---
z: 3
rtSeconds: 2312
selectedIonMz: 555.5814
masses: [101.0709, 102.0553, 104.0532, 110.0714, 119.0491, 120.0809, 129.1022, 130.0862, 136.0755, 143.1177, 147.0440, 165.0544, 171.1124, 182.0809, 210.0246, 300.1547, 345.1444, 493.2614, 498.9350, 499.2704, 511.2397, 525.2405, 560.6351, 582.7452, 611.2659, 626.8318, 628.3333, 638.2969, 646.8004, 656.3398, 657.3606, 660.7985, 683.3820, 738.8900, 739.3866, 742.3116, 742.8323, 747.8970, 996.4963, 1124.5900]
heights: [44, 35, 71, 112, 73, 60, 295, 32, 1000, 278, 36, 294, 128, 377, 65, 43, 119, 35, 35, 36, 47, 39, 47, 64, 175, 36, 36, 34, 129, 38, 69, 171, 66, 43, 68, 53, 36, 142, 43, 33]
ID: MNKC[+57.0215]HAGHLN[+0.9840]GVYY - probable, 85%
Mods: carbamidomethylation on C4 and deamidation on N10; From protein: Fibrinogen gamma chain (FGG, P02679); Observed mass: 1663.722 Da; Order not fixed by the main ion series: M1-A6, G7-L9, N10-G11
Fragment ions:
* 104.0532 = imm(M)
* 110.0714 = imm(H)
* 136.0755 = imm(Y)
* 182.0809 = y1
* 345.1444 = y2
* 525.2405 = b9++
* 611.2659 = b11++
* 660.7985 = b12++
* 742.3116 = b6

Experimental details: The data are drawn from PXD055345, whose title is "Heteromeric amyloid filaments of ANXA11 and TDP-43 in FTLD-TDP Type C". In terms of species, the sample is from Homo sapiens. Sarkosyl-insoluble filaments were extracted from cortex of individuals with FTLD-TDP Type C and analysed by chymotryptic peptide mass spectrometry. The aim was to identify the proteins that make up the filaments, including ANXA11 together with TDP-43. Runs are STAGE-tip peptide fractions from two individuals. Recorded for this sample: material: prefrontal cortex, sarkosyl-insoluble filament extract; clinical group: FTLD-TDP type C; extract: sarkosyl-insoluble, chymotrypsin digest; fraction: 4. Protein digestion was performed with chymotrypsin. Spectra from Q Exactive Plus, fragmentation method HCD.